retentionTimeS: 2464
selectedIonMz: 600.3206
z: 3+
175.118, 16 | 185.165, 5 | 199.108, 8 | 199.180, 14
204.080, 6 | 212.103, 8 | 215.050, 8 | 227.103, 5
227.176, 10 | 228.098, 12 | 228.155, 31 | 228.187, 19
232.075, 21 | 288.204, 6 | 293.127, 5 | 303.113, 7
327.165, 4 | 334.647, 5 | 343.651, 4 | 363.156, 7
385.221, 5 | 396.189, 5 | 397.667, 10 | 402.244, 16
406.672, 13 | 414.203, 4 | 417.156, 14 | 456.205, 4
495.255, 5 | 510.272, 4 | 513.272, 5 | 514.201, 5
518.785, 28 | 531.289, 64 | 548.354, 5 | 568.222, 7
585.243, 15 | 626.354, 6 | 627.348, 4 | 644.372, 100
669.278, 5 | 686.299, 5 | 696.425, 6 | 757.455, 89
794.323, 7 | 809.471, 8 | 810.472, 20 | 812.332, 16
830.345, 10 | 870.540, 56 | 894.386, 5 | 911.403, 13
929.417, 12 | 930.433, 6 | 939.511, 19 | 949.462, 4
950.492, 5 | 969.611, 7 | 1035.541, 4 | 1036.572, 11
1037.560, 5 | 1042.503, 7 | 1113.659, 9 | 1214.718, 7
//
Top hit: AC[Carbamidomethyl]ANPATGSVILLENLR, 0.99
Formula: C76H131N23O25S | Precursor error: -0.4 ppm | Bond coverage: 14 of 16 | Protein match: Phosphoglycerate kinase 2 (PGK2, Q8MIF7) | Residues whose order the peaks leave open: A1-C2, G8-S9
Annotated peaks: 175.118 y(1) | 199.180 internal IL-CO | 204.080 a(2) | 212.103 internal NP | 227.176 internal IL | 232.075 b(2) | 288.204 y(2) | 303.113 b(3) | 327.165 internal PATG | 385.221 y(3)-NH3 | 402.244 y(3) | 417.156 b(4) | 513.272 y(4)-H2O | 514.201 b(5) | 531.289 y(4) | 568.222 b(6)-NH3 | 585.243 b(6) | 626.354 y(5)-H2O | 627.348 y(5)-NH3 | 644.372 y(5) | 669.278 b(7)-NH3 | 686.299 b(7) | 757.455 y(6) | 812.332 b(9)-H2O | 830.345 b(9) | 870.540 y(7) | 911.403 b(10)-H2O | 929.417 b(10) | 969.611 y(8) | 1042.503 b(11) | 1113.659 y(10) | 1214.718 y(11)

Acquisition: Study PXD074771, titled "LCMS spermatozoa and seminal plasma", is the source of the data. The sample is from Equus caballus. Experimental condition: material: spermatozoa (semen pellet). The proteins underwent trypsin digestion. These are HCD spectra acquired on Q Exactive HF.